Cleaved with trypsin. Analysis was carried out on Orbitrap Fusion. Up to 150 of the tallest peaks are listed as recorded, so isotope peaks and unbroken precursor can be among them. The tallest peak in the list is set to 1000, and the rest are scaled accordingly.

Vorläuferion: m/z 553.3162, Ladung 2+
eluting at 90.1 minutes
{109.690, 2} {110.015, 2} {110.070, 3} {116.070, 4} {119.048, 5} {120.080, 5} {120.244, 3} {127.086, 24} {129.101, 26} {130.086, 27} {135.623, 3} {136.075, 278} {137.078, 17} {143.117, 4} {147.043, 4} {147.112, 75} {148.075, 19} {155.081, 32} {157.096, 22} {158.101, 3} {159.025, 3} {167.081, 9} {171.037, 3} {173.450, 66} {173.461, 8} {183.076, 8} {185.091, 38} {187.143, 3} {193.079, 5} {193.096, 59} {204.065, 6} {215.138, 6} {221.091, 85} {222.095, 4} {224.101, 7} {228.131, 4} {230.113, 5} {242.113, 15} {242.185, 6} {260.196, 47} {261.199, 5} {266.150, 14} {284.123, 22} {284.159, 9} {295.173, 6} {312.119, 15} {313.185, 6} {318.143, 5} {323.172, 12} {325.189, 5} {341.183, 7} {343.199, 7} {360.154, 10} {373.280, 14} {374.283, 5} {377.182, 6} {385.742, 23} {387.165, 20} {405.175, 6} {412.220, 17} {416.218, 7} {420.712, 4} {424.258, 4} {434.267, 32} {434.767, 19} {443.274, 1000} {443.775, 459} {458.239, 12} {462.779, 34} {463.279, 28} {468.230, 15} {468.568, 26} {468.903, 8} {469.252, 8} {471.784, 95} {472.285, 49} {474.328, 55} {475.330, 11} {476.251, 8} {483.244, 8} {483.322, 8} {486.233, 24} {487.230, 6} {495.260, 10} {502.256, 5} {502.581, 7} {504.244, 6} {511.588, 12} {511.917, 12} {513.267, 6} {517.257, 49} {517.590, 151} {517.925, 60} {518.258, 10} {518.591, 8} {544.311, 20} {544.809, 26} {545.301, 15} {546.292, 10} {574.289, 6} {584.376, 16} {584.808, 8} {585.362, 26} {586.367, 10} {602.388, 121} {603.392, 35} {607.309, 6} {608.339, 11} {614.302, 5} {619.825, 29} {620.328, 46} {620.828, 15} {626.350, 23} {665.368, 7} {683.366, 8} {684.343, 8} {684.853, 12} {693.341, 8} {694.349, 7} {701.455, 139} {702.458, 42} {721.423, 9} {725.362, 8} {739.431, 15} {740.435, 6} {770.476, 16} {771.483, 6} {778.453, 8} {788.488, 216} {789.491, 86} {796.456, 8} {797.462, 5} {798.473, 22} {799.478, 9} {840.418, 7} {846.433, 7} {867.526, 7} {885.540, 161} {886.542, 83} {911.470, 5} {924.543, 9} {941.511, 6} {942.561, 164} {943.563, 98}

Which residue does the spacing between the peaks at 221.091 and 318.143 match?
Delta = 97.052; match: proline (P) (residue mass 97.053).

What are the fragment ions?
y1 +K 147.112, y2 +L 260.196, y3 +L 373.280, y4 +T 474.328, y5 +Q 602.388, y6 +V 701.455, y7 +S 788.488, y8 +P 885.540, y8++ 443.274, y9 +G 942.561, y9++ 471.784, b2 +YG 221.091, b3 +P 318.143, b4 +S 405.175, b5 +V 504.244, b8 +QTL 846.433, y1-H2O 129.101, y1-NH3 130.086, y2-H2O 242.185, y5-H2O 584.376, y5-NH3 585.362, y7-H2O 770.476, y7-H2O++ 385.742, y8-H2O 867.526, y8-H2O++ 434.267, y9-H2O 924.543, y9-H2O++ 462.779, b4-H2O 387.165, b5-H2O 486.233, b9-H2O 941.511, a2 193.096, a4 377.182, a5 476.251, prec-H2O++ 544.311, int(GP-CO) 127.086, int(GP) 155.081, int(PS-CO) 157.096, int(PS-H2O) 167.081, int(PS) 185.091, int(TL-CO) 187.143, int(TL) 215.138, int(GPS-H2O) 224.101, int(QT) 230.113, int(GPS) 242.113, int(PSV-H2O) 266.150, int(PSV) 284.159, int(QTL-H2O) 325.189, int(GPSV) 341.183, int(QTL) 343.199, int(PSVQ) 412.220, int(PSVQT) 513.267, int(PSVQTL) 626.350, imm(Y) 136.075, imm(Y) M+1 137.078, int(PS-CO) M+1 158.101, b2 M+1 222.095, y2 M+1 261.199, y3 M+1 374.283, y8-H2O++ M+1 434.767, y8++ M+1 443.775, y9-H2O++ M+1 463.279, y9++ M+1 472.285, y4 M+1 475.330, prec-H2O++ M+1 544.809, y5-NH3 M+1 586.367, y5 M+1 603.392, y6 M+1 702.458, y7-H2O M+1 771.483, y7 M+1 789.491, y8 M+1 886.542, y9 M+1 943.563

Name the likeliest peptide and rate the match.
YGPSVQTLLK (near certain, 99%)

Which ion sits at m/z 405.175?
The signal at m/z 405.175 corresponds to b4, namely the first 4 residues (YGPS), charge 1+.

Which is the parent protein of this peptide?
Flavorubredoxin (ABID13_000168, A0A3E2VFB8, Enterocloster citroniae), residues 205 to 214; number of other genes with the same peptide: 1.

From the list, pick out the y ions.
y1, y2, y3, y4, y5, y6, y7, y8 and y9.